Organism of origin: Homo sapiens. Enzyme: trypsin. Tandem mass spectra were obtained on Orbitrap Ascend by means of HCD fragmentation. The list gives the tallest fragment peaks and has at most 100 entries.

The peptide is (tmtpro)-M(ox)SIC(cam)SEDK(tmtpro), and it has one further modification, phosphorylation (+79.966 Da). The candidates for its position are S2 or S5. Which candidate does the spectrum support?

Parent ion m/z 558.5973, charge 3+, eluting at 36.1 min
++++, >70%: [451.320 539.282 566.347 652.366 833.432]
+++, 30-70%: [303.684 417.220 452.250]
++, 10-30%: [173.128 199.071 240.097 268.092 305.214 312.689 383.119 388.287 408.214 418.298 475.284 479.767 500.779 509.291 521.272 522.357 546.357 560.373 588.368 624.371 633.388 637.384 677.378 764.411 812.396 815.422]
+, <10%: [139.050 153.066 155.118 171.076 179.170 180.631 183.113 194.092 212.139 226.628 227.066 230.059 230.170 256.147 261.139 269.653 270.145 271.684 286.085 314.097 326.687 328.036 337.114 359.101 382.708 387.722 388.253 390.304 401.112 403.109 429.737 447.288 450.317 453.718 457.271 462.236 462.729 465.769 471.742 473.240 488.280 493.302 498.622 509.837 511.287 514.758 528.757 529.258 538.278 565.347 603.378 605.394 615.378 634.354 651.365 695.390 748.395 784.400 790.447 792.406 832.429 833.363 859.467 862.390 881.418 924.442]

Judged by b2 at 539.282, b3 at 652.366 and b4 at 812.396, the fit is to S5 and not to S2. It is on S5, making the peptide (tmtpro)-M(ox)SIC(cam)S(ph)EDK(tmtpro).

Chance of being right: 0.99
Peak identities:
mz,ion
451.320,y1
566.347,y2
695.390,y3
862.390,y4
452.250,b1
539.282,b2
652.366,b3
812.396,b4
677.378,y3-18
764.411,y4-98
382.708,y4-98^2+
924.442,y5-98
462.729,y5-98^2+
475.284,b2-64
521.272,b2-18
588.368,b3-64
634.354,b3-18
748.395,b4-64
881.418,b5-98
511.287,a2
624.371,a3
784.400,a4
328.036,internal C(cam)S(ph)
305.214,whole tag